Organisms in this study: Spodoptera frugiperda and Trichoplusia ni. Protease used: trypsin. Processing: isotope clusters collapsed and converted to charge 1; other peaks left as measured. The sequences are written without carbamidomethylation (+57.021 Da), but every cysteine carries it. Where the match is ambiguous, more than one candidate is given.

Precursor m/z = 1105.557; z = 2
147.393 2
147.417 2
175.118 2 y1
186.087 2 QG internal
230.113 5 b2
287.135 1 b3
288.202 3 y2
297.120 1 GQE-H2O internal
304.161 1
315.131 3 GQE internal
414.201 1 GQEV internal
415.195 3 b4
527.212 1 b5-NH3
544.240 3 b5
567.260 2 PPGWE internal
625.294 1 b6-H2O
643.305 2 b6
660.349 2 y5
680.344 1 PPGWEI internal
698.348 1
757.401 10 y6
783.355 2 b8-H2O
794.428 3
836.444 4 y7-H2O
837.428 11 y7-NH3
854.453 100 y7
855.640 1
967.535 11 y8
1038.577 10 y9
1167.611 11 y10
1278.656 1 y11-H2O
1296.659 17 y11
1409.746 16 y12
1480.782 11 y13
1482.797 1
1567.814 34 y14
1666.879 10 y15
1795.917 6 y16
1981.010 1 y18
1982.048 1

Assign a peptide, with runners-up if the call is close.
TQGQEVSALEEALPPGWEIR
Assignment confidence: 99%